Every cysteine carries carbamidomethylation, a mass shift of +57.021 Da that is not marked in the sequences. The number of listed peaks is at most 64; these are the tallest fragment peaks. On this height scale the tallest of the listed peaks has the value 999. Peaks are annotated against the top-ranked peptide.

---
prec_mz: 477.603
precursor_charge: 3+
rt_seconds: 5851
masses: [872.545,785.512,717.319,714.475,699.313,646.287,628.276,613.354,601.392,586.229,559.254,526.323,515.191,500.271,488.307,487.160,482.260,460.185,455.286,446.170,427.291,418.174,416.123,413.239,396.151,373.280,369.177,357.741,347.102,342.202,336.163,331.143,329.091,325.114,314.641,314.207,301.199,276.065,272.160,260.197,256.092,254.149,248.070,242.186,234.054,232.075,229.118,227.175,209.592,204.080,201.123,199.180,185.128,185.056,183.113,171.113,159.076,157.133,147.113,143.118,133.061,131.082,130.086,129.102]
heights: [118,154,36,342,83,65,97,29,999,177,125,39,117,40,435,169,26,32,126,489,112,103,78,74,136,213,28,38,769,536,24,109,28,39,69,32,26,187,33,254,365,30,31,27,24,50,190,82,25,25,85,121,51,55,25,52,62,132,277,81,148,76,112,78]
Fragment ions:
147.113	y1+
260.197	y2+
373.280	y3+
488.307	y4+
601.392	y5+
301.199	y5++
714.475	y6+
357.741	y6++
785.512	y7+
872.545	y8+
276.065	b2+
347.102	b3+
446.170	b4+
559.254	b5+
646.287	b6+
717.319	b7+
129.102	y1-H2O+
130.086	y1-NH3+
242.186	y2-H2O+
329.091	b3-H2O+
628.276	b6-H2O+
699.313	b7-H2O+
248.070	a2+
418.174	a4+
131.082	internal SA-CO
143.118	internal AV-CO
157.133	internal AI-CO
159.076	internal SA
171.113	internal AV
183.113	internal LS-H2O
185.128	internal AI
199.180	internal IL-CO
201.123	internal LS
204.080	internal CA-CO
227.175	internal IL
229.118	internal LD
232.075	internal CA
254.149	internal LSA-H2O
272.160	internal LSA
331.143	internal CAV
342.202	internal ILD
413.239	internal AILD
455.286	internal ILDL
Best hit: DCAVLSAILDLIK
Estimated confidence: very high
Mods: only the fixed ones | Molecular formula: C63H111N15O20S | Calculated monoisotopic mass: 1429.7851 Da | Cleavages seen: 11 of 12 | Protein match: ATP-dependent DNA/RNA helicase DHX36 (Dhx36, Q8VHK9) | Measured neutral mass: 1429.787 Da | Stretches of unproven order: D1-C2

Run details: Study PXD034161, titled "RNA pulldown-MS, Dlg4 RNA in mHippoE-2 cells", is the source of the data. Sample organism: Mus musculus. Sample conditions: strain: mHippoE-2; material: hippocampal cell line lysate; extract: RNA pulldown, streptavidin-agarose, biotin elution. Digested with trypsin. The experiment used Q Exactive HF as its mass spectrometer.